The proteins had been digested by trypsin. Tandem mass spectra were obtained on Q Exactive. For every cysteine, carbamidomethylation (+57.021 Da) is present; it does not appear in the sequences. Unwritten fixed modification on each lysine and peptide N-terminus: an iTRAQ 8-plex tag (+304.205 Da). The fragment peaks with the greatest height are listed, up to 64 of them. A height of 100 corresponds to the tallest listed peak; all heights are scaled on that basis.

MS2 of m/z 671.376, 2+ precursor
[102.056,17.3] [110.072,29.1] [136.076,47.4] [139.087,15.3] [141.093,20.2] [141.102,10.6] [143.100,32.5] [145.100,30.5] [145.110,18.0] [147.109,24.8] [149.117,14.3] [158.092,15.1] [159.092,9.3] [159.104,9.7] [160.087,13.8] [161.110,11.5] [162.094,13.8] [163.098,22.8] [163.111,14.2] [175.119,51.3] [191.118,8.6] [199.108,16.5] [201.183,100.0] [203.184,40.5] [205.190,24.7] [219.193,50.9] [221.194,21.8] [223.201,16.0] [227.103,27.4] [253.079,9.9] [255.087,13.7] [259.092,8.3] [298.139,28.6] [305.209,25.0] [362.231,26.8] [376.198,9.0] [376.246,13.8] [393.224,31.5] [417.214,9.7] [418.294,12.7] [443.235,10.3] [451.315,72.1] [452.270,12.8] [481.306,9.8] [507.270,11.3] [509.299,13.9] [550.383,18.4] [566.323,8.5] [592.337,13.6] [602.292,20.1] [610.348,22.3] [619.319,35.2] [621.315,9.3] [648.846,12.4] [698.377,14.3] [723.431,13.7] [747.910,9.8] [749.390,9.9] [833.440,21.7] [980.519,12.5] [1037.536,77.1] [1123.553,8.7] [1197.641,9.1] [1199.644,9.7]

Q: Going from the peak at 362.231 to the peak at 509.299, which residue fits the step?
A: The separation is 147.068, consistent with phenylalanine (F) at residue mass 147.068.

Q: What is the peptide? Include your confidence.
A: GFTIPEAFR [very high, 99%]

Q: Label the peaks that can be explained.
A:
y1: 175.12
y3: 393.22
y5: 619.32
y7: 833.44
y8: 980.52
b1: 362.23
b2: 509.30
b3: 610.35
b4: 723.43
y1-NH3: 158.09
y3-NH3: 376.20
y5-NH3: 602.29
b3-H2O: 592.34
a2: 481.31
internal PEA: 298.14
imm(E): 102.06
whole tag: 305.21

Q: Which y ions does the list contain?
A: y1, y3, y5, y7 and y8.